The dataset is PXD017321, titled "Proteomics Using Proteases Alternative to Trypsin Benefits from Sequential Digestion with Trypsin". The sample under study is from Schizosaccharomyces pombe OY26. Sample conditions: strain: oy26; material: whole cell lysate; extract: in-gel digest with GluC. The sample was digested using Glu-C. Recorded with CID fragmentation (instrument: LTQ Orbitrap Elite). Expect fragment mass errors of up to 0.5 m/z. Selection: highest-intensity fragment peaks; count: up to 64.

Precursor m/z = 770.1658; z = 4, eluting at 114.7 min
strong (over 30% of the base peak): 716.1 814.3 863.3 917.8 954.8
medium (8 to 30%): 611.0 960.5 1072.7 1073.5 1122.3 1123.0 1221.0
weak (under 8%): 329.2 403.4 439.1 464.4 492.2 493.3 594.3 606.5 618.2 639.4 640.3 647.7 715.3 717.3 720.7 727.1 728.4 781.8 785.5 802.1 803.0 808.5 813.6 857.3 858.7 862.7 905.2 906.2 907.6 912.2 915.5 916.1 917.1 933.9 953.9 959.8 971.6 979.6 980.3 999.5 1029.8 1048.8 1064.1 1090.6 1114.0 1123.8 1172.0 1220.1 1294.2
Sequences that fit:
1. AEQYFPVVSVQNLFNLVNRKNEKVLE - 90%
Precursor mass error: -0.2 ppm; Protein match: Uncharacterized oxidoreductase C215.11c (SPBC215.11c, O94315); Precursor neutral mass: 3076.634 Da
Peak labels: 802.1 [y13(2+)], 858.7 [y14(2+)], 611.0 [y15(3+)], 979.6 [y16(2+)], 1072.7 [y18(2+)], 1122.3 [y19(2+)], 1172.0 [y20(2+)], 1220.1 [y21(2+)], 329.2 [b3], 639.4 [b5], 640.3 [b5+i]